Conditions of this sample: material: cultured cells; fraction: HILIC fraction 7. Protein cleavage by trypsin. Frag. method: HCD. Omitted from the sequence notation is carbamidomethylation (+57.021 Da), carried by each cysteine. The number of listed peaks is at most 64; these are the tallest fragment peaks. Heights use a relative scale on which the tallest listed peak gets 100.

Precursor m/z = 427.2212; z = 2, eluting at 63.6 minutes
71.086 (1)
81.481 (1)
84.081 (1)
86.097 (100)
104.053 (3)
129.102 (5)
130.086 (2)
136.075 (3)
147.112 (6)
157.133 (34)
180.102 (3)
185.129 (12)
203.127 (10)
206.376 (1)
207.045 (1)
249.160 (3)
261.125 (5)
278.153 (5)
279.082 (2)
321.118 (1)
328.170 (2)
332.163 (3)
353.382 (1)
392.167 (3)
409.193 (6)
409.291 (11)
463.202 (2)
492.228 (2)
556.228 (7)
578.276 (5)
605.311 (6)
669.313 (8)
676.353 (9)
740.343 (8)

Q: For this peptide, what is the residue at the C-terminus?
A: Lysine (K).

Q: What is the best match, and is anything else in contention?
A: LAIM(+15.99)MMK (prob. 98%)

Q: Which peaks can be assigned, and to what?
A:
147.11,y(1)+
278.15,y(2)+
409.19,y(3)+
556.23,y(4)+
669.31,y(5)+
740.34,y(6)+
185.13,b(2)+
129.10,y(1)-H2O+
130.09,y(1)-NH3+
261.13,y(2)-NH3+
392.17,y(3)-NH3+
492.23,y(4)-CH4SO+
605.31,y(5)-CH4SO+
676.35,y(6)-CH4SO+
157.13,a(2)+
279.08,int(M(+15.99)M)
332.16,int(AIM(+15.99))
463.20,int(AIM(+15.99)M)
84.08,imm. K-NH3
86.10,imm. L/I
104.05,imm. M

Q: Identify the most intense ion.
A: The signal at m/z 86.097 is annotated imm. L/I: the immonium ion of leucine or isoleucine.